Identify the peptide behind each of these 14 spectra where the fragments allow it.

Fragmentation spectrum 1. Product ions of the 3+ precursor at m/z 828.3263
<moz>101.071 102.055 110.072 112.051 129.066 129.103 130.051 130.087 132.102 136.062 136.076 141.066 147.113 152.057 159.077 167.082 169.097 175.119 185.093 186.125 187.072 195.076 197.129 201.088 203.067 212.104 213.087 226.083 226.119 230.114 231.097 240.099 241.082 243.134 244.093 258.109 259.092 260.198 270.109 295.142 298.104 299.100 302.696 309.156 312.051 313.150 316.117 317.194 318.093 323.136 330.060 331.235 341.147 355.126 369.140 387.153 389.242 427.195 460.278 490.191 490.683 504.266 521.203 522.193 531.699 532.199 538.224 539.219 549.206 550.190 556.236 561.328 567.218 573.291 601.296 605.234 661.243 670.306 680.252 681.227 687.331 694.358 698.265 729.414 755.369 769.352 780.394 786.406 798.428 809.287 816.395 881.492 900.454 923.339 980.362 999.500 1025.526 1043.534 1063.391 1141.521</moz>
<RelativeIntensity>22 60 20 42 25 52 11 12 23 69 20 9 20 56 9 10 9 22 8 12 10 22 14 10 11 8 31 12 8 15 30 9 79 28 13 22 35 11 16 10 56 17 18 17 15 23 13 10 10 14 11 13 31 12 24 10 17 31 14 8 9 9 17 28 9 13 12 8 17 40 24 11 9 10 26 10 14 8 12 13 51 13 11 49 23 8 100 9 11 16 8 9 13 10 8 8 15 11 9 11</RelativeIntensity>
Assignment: QEDGHMQNGTEEENVNS[Phospho]DKEL (confidence 99%)
Share of listed intensity explained: 29%; Organism: Neurospora crassa
Peak identities:
b2-NH3: 241.082
immonium E: 102.055
y6-H3PO4: 687.331
b5-NH3: 550.190
y2-H2O: 243.134
y1: 132.102
a1: 101.071
b2: 258.109
immonium H: 110.072
b5-H2O: 549.206
y3: 389.242
b7-NH3: 809.287
a2: 230.114
y8-H3PO4: 900.454
b6-NH3: 681.227
b3-H2O: 355.126
b6-H2O: 680.252
b6: 698.265
y5-H3PO4: 573.291
b11-H2O 2+: 605.234
b8-NH3: 923.339
b5: 567.218
y4: 504.266
y7-H3PO4: 786.406
b2-H2O: 240.099
b9-NH3 2+: 490.683
b9-NH3: 980.362
b9-H2O 2+: 490.191
a5: 539.219

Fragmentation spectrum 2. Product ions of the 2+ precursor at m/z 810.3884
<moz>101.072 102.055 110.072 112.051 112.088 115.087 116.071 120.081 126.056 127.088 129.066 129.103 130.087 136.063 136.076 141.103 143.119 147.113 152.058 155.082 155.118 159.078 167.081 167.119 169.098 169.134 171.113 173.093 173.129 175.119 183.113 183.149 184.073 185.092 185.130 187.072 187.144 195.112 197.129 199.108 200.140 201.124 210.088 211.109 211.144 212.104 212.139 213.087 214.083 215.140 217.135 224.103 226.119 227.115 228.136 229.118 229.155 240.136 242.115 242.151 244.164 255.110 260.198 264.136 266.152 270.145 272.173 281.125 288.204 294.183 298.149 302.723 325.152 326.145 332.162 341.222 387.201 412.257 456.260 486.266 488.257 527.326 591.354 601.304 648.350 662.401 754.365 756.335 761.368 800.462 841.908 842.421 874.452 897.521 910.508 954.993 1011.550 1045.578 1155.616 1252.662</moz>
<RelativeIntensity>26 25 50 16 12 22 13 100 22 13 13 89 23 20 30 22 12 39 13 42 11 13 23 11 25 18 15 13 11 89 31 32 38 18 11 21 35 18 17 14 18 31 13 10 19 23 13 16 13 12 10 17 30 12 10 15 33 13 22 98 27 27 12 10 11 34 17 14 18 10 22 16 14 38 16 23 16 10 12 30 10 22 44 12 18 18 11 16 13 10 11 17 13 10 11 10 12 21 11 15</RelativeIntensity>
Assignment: S[Phospho]SLPGSTTFAPSFIK (confidence 50%) or SS[Phospho]LPGSTTFAPSFIK (confidence 40%)
Organism: Neurospora crassa
Peak identities (top candidate):
immonium F: 120.081
y1-H2O: 129.103
y5: 591.354
y1: 147.113
b3-H3PO4: 270.145
y1-NH3: 130.087
y12: 1252.662
y2: 260.198
y9: 1011.550
y11: 1155.616
y8: 910.508

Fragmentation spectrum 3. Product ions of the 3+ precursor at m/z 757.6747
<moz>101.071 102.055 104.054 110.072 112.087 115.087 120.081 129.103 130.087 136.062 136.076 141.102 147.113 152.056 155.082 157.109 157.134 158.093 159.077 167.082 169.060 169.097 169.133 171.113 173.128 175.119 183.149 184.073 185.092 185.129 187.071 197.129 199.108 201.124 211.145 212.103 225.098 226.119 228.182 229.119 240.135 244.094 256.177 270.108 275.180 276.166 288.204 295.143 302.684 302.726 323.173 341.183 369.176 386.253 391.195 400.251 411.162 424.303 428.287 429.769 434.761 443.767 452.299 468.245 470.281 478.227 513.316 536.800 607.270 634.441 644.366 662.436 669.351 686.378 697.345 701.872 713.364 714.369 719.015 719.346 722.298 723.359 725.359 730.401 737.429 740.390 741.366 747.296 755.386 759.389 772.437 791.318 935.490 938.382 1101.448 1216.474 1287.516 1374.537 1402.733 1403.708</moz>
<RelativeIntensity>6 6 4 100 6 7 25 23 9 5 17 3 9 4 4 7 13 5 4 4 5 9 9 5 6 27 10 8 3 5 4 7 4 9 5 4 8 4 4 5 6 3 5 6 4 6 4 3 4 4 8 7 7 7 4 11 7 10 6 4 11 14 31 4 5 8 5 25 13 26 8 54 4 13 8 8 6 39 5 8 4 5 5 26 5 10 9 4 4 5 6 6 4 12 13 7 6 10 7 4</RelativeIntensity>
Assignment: RVPVPLHSADYFS[Phospho]DESSER (confidence 99%)
Share of listed intensity explained: 55%; Organism: Neurospora crassa
Peak identities:
immonium H: 110.072
b6: 662.436
b4: 452.299
y1: 175.119
a6: 634.441
b10 2+: 536.800
b2-NH3 2+: 120.081
immonium Y: 136.076
b8 2+: 443.767
y9-H3PO4: 1101.448
y5: 607.270
y8-H3PO4: 938.382
b7 2+: 400.251
b8-H2O 2+: 434.761
int. PL-CO: 183.149
y12-H3PO4: 1374.537
a4: 424.303
int. VP-CO: 169.133
y4: 478.227
int. HS: 225.098
int. VP: 197.129
int. HSAD: 411.162
y10-H3PO4: 1216.474
y1-H2O: 157.109
immonium R-NH3: 112.087
y7-H3PO4: 791.318
y11-H3PO4: 1287.516
immonium E: 102.055
int. PL: 211.145
b2: 256.177
y1-NH3: 158.093
b9-H2O 2+: 470.281
y6: 722.298
a2: 228.182
b5 2+: 275.180
int. AD: 187.071
y3: 391.195
int. SA: 159.077

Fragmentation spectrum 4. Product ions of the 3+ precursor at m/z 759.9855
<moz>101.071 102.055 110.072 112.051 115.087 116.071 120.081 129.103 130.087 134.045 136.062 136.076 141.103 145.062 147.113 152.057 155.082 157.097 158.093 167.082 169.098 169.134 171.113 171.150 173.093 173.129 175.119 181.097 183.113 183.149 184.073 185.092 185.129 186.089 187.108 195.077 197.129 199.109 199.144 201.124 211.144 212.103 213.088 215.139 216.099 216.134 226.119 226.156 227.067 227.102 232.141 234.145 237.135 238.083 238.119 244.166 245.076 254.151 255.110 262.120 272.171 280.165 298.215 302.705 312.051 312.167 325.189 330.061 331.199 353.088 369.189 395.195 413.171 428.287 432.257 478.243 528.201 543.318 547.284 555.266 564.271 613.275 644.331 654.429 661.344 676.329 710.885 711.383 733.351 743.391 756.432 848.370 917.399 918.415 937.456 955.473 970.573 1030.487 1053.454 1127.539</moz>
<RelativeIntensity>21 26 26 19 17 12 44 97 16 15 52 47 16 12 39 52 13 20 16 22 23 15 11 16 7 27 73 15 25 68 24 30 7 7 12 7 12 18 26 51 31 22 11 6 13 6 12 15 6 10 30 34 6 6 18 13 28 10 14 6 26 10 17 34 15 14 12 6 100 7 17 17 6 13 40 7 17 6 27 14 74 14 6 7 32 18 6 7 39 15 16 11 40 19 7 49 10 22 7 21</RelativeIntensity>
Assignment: KVTVDIS[Phospho]DDPIS[Phospho]DGEDTVGR (confidence 98%)
Share of listed intensity explained: 25%; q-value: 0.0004; Organism: Neurospora crassa
Peak identities:
y11-H3PO4 2+: 564.271
y1: 175.119
b9-H3PO4: 955.473
y4: 432.257
y9-H3PO4: 917.399
y7: 733.351
b2-NH3: 211.144
y2: 232.141
y5: 547.284
immonium E: 102.055
y10-H3PO4: 1030.487
y11-H3PO4: 1127.539
y6: 676.329
y1-NH3: 158.093
b4: 428.287
y8: 848.370
b9-H3PO4 2+: 478.243
b9: 1053.454
b5: 543.318

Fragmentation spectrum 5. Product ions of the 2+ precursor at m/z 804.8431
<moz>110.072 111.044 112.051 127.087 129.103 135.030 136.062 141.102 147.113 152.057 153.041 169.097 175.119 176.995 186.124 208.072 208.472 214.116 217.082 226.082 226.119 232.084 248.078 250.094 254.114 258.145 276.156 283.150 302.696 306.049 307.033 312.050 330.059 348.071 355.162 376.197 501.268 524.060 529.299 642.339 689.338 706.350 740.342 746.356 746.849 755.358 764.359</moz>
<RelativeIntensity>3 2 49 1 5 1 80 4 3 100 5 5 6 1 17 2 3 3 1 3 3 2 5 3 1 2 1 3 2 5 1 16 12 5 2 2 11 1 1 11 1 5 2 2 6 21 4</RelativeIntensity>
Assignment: NVTDDEDMSTPQEK (confidence 90%)
Share of listed intensity explained: 10%; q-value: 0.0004; Organism: Neurospora crassa
Peak identities:
a2: 186.124
y4: 501.268
y1-H2O: 129.103
b2: 214.116
y1: 147.113
y2-H2O: 258.145
y2: 276.156

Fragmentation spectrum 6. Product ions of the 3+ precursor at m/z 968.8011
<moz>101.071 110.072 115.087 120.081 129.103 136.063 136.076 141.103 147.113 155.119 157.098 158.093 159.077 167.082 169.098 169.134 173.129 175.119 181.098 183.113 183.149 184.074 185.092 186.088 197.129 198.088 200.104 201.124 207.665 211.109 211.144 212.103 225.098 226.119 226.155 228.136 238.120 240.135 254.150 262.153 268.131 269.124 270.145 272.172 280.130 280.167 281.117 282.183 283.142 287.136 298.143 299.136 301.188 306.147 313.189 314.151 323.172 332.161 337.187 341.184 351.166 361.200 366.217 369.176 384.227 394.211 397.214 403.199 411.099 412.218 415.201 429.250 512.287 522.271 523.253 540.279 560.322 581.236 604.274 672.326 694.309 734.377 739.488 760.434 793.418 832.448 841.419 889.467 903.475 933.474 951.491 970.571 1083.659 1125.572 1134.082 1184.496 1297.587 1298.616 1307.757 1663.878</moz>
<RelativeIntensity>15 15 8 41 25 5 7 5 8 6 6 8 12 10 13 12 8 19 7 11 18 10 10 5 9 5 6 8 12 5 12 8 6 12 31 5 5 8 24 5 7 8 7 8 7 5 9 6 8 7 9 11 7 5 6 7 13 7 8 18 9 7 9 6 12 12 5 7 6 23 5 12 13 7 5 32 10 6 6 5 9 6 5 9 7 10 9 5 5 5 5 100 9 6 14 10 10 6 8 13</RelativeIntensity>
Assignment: ASIS[Phospho]AQPSFASNPSGDSHIPLSIANLSR (confidence 80%) or AS[Phospho]ISAQPSFASNPSGDSHIPLSIANLSR (confidence 5%)
Organism: Neurospora crassa
Peak identities (top candidate):
y9: 970.571
immonium F: 120.081
b6-H3PO4: 540.279
b3-H2O: 254.150
b5-H3PO4: 412.218
y1: 175.119
b4-H3PO4: 341.184
immonium H: 110.072
immonium Q: 101.071
y22 2+: 1134.082
y16: 1663.878
b2: 159.077
int. SNP: 299.136
y16 2+: 832.448
y5: 560.322
y10: 1083.659
y7: 760.434
y1-NH3: 158.093
y12: 1307.757
int. PSF: 332.161
int. PSF-H2O: 314.151
int. PSFA: 403.199
y22-NH3 2+: 1125.572
int. PSGDSH: 581.236
int. PSFASN: 604.274
y17 2+: 889.467
y2: 262.153
int. SFA: 306.147

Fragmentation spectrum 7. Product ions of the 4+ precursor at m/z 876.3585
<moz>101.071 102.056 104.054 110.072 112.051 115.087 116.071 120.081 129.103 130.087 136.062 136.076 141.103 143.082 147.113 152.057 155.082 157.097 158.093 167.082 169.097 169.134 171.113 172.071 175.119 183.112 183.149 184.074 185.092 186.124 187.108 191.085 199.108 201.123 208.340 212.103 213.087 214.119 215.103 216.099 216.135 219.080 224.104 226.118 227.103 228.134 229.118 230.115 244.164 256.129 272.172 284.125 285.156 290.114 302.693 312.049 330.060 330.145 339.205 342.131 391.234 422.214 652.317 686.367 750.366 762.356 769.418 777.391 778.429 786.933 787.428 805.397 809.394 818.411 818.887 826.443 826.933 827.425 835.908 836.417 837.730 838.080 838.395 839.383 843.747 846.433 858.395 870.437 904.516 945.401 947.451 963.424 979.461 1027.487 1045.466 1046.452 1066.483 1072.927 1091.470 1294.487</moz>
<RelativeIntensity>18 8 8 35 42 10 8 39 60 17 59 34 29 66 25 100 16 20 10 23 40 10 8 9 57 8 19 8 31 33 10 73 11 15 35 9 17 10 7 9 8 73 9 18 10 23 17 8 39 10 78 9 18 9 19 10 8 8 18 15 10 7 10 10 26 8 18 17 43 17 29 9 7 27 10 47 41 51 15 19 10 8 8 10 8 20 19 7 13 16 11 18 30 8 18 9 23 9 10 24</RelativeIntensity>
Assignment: SMAPS[Phospho]MASASGMRSPPTPGS[Phospho]PYQSPTEHNEPR (confidence 20%) or SMAPSMASASGMRS[Phospho]PPTPGS[Phospho]PYQSPTEHNEPR (confidence 15%) or SMAPSMAS[Phospho]ASGMRSPPTPGS[Phospho]PYQSPTEHNEPR (confidence 10%) or SMAPSMASASGMRSPPT[Phospho]PGS[Phospho]PYQSPTEHNEPR (confidence 10%)
Peak identities (top candidate):
y2: 272.172
a2: 191.085
b2: 219.080
y1: 175.119
immonium H: 110.072
immonium Y: 136.076
y8: 979.461
y9: 1066.483
immonium Q: 101.071
int. TPG: 256.129
y15-H3PO4 2+: 839.383
y5: 652.317
y1-NH3: 158.093
int. ASA-H2O: 212.103
b3: 290.114
int. ASG: 216.099
int. ASA: 230.115
immonium M: 104.054
immonium E: 102.056

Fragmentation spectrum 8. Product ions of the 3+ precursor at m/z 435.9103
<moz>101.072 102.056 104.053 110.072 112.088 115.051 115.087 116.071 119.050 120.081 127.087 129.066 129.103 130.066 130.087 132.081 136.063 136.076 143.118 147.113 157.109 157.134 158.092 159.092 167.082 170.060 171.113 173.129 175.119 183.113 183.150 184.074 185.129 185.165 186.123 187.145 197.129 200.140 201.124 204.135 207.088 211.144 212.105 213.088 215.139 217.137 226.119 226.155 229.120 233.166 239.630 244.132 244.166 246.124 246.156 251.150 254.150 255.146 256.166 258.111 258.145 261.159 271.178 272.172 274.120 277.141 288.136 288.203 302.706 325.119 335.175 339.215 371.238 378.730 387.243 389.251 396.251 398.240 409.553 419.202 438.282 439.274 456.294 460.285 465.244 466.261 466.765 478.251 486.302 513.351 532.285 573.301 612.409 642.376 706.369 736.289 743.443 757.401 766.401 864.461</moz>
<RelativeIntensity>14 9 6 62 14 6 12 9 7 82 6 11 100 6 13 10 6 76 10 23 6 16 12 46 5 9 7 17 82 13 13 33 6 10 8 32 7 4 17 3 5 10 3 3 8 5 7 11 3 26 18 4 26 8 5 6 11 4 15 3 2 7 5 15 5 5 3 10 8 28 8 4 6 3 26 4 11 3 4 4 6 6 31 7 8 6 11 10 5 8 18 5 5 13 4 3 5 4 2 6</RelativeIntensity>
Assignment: AGTLVGVDKFGNK (confidence 90%)
Share of listed intensity explained: 20%; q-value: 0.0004; Organism: Neurospora crassa
Peak identities:
y1-H2O: 129.103
immonium F: 120.081
y1: 147.113
a2: 101.072
y1-NH3: 130.087
b2: 129.066
y4: 465.244
y2: 261.159
y8: 864.461
y2-NH3: 244.132
b3-H2O: 212.105

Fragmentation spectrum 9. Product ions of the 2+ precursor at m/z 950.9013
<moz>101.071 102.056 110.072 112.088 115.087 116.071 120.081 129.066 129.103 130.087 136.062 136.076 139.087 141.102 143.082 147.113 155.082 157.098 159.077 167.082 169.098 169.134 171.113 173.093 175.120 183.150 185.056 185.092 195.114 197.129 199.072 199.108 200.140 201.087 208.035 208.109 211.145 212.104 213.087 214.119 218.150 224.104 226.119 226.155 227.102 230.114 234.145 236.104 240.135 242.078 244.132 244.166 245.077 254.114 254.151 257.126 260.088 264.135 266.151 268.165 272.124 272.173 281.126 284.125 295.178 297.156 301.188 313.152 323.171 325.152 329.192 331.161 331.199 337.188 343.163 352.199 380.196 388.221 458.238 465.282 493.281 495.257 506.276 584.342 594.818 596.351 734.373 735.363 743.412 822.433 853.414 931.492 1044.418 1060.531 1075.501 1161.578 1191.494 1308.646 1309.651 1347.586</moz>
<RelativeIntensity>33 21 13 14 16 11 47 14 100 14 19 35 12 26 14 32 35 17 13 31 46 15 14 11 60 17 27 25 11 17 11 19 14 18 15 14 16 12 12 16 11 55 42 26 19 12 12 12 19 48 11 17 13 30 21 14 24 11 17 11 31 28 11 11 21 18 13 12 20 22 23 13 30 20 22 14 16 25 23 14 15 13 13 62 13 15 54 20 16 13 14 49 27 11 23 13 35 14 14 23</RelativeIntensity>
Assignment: EAAALGVFGSES[Phospho]EDEGPR (confidence 55%) or EAAALGVFGS[Phospho]ESEDEGPR (confidence 45%)
Organism: Neurospora crassa
Peak identities (top candidate):
y1: 175.120
immonium F: 120.081
y11-H3PO4: 1191.494
b3: 272.124
b3-H2O: 254.114
y2: 272.173
y10-H3PO4: 1044.418
y13-H3PO4: 1347.586
y3: 329.192
y4: 458.238
b4-H2O: 325.152
b4: 343.163
a1: 102.056
b2: 201.087
int. AAA: 214.119
immonium R-NH3: 112.088
b6-H2O: 495.257
a3: 244.132
a2: 173.093
int. EGP: 284.125

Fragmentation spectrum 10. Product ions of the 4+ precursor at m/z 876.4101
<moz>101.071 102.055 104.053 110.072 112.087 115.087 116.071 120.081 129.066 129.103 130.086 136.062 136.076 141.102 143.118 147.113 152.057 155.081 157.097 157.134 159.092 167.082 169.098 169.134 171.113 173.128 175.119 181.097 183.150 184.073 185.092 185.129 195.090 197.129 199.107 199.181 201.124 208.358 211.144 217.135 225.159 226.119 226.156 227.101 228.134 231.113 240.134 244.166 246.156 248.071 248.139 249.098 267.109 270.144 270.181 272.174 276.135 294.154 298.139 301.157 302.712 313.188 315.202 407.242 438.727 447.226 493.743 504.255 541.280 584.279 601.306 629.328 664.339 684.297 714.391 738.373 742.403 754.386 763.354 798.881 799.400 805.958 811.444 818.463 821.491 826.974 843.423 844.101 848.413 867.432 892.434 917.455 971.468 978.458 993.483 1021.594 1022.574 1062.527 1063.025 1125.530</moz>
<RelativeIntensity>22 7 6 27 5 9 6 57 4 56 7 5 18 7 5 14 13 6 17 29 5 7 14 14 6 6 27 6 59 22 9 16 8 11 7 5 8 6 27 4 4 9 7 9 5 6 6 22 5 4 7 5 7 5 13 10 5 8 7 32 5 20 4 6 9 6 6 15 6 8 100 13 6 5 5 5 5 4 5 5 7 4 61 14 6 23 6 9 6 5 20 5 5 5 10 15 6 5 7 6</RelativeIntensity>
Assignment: AIQFGFDES[Phospho]PAITHST[Phospho]PHAAGSVPIPIPGSNAR (confidence 30%) or AIQFGFDES[Phospho]PAITHSTPHAAGS[Phospho]VPIPIPGSNAR (confidence 15%) or AIQFGFDES[Phospho]PAITHS[Phospho]TPHAAGSVPIPIPGSNAR (confidence 15%) or AIQFGFDES[Phospho]PAIT[Phospho]HSTPHAAGSVPIPIPGSNAR (confidence 10%)
Peak identities (top candidate):
y6: 601.306
y8: 811.444
immonium F: 120.081
y6 2+: 301.157
a2: 157.134
immonium H: 110.072
y1: 175.119
immonium Q: 101.071
b3: 313.188
b2: 185.129
y5: 504.255
y6-NH3: 584.279
immonium E: 102.055
immonium R-NH3: 112.087
y2: 246.156
y7: 714.391

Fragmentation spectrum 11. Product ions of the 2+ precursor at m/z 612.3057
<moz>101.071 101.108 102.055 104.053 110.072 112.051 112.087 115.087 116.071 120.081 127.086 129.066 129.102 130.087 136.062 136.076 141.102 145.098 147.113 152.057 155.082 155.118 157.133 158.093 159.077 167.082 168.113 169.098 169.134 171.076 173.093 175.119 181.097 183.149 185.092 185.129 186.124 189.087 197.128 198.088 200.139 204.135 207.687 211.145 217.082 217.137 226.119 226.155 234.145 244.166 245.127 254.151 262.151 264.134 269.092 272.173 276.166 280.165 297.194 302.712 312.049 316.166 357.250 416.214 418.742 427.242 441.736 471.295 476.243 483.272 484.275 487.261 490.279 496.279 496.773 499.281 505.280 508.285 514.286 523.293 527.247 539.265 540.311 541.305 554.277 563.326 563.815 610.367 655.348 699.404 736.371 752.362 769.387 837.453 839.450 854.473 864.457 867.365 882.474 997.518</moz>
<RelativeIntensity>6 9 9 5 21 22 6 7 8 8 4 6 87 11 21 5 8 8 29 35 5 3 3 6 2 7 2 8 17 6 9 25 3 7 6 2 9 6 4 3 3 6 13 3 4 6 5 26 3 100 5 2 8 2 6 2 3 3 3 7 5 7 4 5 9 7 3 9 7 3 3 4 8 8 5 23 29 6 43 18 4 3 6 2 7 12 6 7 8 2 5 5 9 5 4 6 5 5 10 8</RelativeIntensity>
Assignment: KGTGT[Phospho]LDNLPK (confidence 50%) or KGT[Phospho]GTLDNLPK (confidence 50%)
Organism: Neurospora crassa
Peak identities (top candidate):
y2: 244.166
y1-H2O: 129.102
y1: 147.113
y2-H2O: 226.155
y1-NH3: 130.087
b9-H3PO4: 882.474
y4: 471.295
b8-H3PO4: 769.387
b2: 186.124
a1: 101.108
b2-NH3: 169.098
b7-H3PO4: 655.348
b6-H3PO4: 540.311
b8: 867.365
y3: 357.250
b9-H3PO4 2+: 441.736
b2-H2O: 168.113
y6: 699.404

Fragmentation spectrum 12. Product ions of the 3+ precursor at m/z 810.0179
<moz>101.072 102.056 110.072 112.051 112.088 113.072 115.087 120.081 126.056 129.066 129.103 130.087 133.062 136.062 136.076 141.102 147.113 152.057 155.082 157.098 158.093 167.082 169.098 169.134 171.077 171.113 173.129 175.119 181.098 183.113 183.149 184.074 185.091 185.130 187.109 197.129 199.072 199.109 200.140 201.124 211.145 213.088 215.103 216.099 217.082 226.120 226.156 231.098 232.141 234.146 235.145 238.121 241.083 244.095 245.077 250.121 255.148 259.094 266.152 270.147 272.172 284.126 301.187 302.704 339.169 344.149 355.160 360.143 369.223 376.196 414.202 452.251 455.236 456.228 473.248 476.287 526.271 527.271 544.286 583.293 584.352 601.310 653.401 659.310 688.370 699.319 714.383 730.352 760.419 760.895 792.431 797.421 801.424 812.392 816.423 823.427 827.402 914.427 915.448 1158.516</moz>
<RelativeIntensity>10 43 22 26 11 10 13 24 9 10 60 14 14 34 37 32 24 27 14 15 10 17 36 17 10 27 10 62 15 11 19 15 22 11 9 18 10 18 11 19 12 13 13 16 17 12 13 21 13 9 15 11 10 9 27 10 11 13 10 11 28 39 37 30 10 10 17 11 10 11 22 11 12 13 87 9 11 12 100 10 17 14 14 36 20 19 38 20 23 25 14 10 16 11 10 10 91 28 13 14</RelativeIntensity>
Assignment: YVS[Phospho]PTALTEEVDESPADAPGSGR (confidence 65%) or YVSPT[Phospho]ALTEEVDESPADAPGSGR (confidence 20%)
Organism: Neurospora crassa
Peak identities (top candidate):
y6: 544.286
y9: 827.402
y5: 473.248
y1: 175.119
immonium E: 102.056
int. PAD: 284.126
b7-H3PO4: 714.383
immonium Y: 136.076
y7: 659.310
y10: 914.427
y9 2+: 414.202
y8: 730.352
int. PADA: 355.160
a2: 235.145
b6-H3PO4: 601.310
y12: 1158.516
y5-NH3: 456.228
y2: 232.141
y5-H2O: 455.236
int. APG: 226.120
int. PTA: 270.147
int. TEE: 360.143
y4: 376.196
y6-H2O: 526.271
immonium R-NH3: 112.088
int. EVD: 344.149
y1-NH3: 158.093

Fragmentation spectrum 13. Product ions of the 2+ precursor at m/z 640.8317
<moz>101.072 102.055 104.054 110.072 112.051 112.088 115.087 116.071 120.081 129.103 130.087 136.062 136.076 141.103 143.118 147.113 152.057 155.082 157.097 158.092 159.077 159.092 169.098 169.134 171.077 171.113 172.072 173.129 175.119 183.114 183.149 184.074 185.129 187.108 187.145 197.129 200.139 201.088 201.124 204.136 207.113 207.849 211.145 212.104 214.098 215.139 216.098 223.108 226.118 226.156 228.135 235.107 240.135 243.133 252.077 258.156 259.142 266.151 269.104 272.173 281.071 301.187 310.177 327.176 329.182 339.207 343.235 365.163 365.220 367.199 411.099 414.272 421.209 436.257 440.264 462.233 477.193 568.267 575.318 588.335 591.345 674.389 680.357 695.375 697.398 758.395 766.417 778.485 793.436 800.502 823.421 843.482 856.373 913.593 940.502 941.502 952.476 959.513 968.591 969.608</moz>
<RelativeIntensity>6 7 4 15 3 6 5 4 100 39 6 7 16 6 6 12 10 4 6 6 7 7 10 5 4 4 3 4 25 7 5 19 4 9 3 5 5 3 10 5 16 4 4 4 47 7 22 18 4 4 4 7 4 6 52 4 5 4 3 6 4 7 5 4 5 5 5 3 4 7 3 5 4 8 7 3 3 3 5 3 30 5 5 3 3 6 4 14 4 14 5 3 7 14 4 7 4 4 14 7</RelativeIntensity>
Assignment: TGGLWATGGLYGK (confidence 90%)
Share of listed intensity explained: 17%; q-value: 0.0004; Organism: Neurospora crassa
Peak identities:
y1-H2O: 129.103
b3: 216.098
immonium Y: 136.076
y1: 147.113
y2-NH3: 187.108
y3: 367.199
a4: 301.187
b2: 159.077
immonium W: 159.092
y1-NH3: 130.087
b4: 329.182
y2: 204.136
y8: 766.417
y9: 952.476
y7: 695.375

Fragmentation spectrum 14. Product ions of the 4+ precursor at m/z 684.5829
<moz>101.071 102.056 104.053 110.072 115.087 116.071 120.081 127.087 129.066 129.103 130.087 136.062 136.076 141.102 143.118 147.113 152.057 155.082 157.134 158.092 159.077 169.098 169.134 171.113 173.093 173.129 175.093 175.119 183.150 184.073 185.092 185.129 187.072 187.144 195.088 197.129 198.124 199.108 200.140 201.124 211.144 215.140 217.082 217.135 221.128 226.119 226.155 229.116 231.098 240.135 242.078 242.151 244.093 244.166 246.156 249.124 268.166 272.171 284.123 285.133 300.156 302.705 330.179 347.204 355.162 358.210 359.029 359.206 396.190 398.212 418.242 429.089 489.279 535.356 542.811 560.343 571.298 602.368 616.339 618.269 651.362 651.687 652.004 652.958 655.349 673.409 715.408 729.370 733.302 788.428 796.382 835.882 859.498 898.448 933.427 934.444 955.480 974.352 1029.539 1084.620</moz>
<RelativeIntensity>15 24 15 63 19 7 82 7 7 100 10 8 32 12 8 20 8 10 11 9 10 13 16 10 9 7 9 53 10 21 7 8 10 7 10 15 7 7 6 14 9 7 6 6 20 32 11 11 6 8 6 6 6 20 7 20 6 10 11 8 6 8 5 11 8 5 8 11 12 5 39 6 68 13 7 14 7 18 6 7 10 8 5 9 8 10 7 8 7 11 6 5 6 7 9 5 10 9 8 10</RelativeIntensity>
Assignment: TFFMKS[Phospho]QTHLTTTTELDALAATAR (confidence 25%) or TFFMKSQTHLT[Phospho]TTTELDALAATAR (confidence 15%) or TFFMKSQT[Phospho]HLTTTTELDALAATAR (confidence 15%) or TFFMKSQTHLTT[Phospho]TTELDALAATAR (confidence 15%)
Peak identities (top candidate):
immonium F: 120.081
y5: 489.279
immonium H: 110.072
y1: 175.119
y4: 418.242
immonium E: 102.056
b2: 249.124
a2: 221.128
y6: 602.368
immonium Q: 101.071
immonium M: 104.053
b3: 396.190
y3: 347.204
y8: 788.428
y7: 673.409
y1-NH3: 158.092
y2: 246.156
int. LDA: 300.156
y3-NH3: 330.179

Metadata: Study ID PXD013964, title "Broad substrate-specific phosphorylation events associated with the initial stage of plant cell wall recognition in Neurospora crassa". organism=Neurospora crassa. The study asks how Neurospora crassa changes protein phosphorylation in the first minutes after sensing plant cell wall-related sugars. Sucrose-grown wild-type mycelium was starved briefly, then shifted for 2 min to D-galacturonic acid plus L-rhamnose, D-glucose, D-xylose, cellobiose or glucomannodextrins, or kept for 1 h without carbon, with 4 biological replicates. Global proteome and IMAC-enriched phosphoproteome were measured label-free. Peptides were generated by digestion with trypsin. Acquisition was done on Q Exactive.